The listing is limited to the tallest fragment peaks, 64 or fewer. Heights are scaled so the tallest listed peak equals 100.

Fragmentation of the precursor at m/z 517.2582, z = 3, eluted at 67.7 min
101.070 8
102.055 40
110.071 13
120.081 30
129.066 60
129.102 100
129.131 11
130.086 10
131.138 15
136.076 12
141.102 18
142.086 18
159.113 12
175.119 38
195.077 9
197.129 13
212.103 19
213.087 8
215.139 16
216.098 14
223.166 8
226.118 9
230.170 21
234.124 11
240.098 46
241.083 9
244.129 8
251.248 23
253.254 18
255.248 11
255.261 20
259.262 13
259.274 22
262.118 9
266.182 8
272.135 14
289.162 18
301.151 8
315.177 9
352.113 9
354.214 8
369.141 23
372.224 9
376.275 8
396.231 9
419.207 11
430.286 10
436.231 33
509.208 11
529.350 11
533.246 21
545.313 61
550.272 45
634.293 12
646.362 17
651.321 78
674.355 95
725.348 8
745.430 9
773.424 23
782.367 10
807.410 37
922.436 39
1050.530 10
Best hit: EQELKDGVTNFNR (0.99)
Cleavages seen: 8 of 12 | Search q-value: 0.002 | Observed mass: 1548.753 Da | Order not fixed by the main ion series: E1-L4, G7-V8
Fragment annotation: 651.32 -> y5; 240.10 -> b2-H2O; 550.27 -> y4; 102.06 -> a1; 922.44 -> y8; 175.12 -> y1; 807.41 -> y7; 436.23 -> y3; 120.08 -> F immonium; 369.14 -> b3-H2O; 533.25 -> y4-NH3; 289.16 -> y2; 272.14 -> y2-NH3; 634.29 -> y5-NH3; 419.21 -> y3-NH3; 782.37 -> b7-H2O; 1050.53 -> y9; 241.08 -> b2-NH3; 301.15 -> int(KDG); 725.35 -> b6-H2O; 101.07 -> Q immonium

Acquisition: Derived from Mytilus galloprovincialis. Conditions of this sample: run type: fraction series; material: hemocytes; tmt mix: 5 control and 5 Vibrio splendidus infected pools; fraction: high pH fraction 1. Digest: trypsin. What were the spectra measured on? LTQ Orbitrap Elite.